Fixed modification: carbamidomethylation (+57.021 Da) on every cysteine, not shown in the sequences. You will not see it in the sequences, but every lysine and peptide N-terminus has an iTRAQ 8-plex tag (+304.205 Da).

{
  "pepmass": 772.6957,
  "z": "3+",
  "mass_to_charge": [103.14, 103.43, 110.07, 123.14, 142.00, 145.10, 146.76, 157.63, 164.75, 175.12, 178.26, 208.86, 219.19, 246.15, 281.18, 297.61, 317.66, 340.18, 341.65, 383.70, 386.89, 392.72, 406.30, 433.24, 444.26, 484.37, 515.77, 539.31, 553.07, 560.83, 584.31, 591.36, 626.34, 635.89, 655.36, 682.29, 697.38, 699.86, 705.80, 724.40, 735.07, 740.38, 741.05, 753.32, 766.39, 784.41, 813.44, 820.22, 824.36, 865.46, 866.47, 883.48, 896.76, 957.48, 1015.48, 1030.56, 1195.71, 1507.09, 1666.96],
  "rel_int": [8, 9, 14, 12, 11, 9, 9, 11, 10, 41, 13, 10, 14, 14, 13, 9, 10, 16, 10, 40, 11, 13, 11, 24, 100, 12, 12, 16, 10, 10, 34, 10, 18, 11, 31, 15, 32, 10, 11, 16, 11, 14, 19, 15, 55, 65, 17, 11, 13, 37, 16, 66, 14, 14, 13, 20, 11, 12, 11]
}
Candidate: SFSASVFSSGGSSAAGT[+79.9663]PTAR - 98%
Modified residues: phosphorylation on T17 | Chemical formula: C88[13C]7H151N27[15N]O37P | Monoisotopic mass: 2315.0738 Da | Precursor error: -3.7 ppm | Cleavages seen: 12 of 20 | Taxon: Phaeodactylum tricornutum
Marked peaks: [(175.12, "y1"), (246.15, "y2"), (444.26, "y4"), (682.29, "y6"), (341.65, "y6 2+"), (753.32, "y7"), (824.36, "y8"), (539.31, "b2"), (626.34, "b3"), (697.38, "b4"), (784.41, "b5"), (883.48, "b6"), (1030.56, "b7"), (584.31, "y6-H3PO4"), (655.36, "y7-H3PO4"), (957.48, "y11-H3PO4"), (766.39, "b5-H2O"), (865.46, "b6-H2O")]

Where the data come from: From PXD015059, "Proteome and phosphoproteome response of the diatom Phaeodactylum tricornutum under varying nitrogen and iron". The material is from Phaeodactylum tricornutum. Experimental condition: material: cells. The peptides come from proteins digested with trypsin. Acquisition instrument: LTQ Orbitrap Velos.